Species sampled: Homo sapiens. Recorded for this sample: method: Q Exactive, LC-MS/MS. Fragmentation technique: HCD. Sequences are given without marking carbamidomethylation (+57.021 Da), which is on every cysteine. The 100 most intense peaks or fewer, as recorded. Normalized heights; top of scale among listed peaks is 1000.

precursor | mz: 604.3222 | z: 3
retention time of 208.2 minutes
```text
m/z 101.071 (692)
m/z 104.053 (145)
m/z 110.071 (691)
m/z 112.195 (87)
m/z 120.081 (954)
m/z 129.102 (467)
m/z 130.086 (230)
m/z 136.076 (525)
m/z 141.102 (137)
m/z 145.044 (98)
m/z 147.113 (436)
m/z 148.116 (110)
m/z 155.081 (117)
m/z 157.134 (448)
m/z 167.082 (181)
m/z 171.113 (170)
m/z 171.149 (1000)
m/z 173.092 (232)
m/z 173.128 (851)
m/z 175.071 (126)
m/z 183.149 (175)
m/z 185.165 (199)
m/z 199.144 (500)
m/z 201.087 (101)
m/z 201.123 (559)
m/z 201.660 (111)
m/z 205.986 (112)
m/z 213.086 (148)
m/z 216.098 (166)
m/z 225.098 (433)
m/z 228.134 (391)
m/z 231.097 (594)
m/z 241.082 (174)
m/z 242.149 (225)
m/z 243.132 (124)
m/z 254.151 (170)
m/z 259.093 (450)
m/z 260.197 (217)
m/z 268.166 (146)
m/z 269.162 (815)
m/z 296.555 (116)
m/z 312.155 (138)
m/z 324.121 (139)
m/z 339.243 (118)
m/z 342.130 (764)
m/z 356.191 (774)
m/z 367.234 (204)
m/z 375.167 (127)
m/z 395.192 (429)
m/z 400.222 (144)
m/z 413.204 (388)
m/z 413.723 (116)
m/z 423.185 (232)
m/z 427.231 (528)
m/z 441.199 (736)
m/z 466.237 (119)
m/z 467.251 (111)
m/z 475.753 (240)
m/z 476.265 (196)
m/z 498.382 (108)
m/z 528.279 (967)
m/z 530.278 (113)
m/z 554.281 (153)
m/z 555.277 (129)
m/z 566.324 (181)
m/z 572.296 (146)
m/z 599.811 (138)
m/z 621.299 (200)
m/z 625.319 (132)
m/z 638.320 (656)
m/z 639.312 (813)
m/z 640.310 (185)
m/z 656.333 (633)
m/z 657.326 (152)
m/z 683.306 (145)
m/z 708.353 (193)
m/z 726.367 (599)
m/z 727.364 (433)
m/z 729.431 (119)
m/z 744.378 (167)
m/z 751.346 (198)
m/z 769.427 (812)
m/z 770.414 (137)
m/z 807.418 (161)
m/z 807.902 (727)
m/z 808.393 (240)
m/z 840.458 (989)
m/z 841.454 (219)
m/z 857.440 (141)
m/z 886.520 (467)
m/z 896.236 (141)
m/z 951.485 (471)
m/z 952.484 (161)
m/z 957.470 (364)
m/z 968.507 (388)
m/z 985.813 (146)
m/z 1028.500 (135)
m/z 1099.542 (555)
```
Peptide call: EETVLATVQALQTASHL, probability 99%
Mods: none | Calculated mass: 1809.9472 Da | Intensity explained: 54% | Backbone bonds with an ion: 11 of 16 | Protein match: Dolichyl-diphosphooligosaccharide--protein glycosyltransferase subunit 2 (RPN2, P04844) | Location: 155-171 | Observed mass: 1809.945 Da
Annotation: 269.162 (y2 +HL); 356.191 (y3 +S); 427.231 (y4 +A); 528.279 (y5 +T); 656.333 (y6 +Q); 769.427 (y7 +L); 840.458 (y8 +A); 968.507 (y9 +Q); 259.093 (b2 +EE); 572.296 (b5 +TVL); 744.378 (b7 +AT); 638.320 (y6-H2O); 639.312 (y6-NH3); 951.485 (y9-NH3); 475.753 (y9-H2O++); 241.082 (b2-H2O); 342.130 (b3-H2O); 441.199 (b4-H2O); 554.281 (b5-H2O); 625.319 (b6-H2O); 726.367 (b7-H2O); 231.097 (a2); 155.081 (internal AT-H2O); 173.092 (internal AT); 173.128 (internal TV-CO); 201.123 (internal TV); 225.098 (internal SH); 228.134 (internal VQ); 242.149 (internal LQ); 400.222 (internal ATVQ); 101.071 (Imm-Q); 110.071 (Imm-H); 640.310 (y6-NH3 iso1); 727.364 (b7-H2O iso1); 841.454 (y8 iso1); 952.484 (y9-NH3 iso1)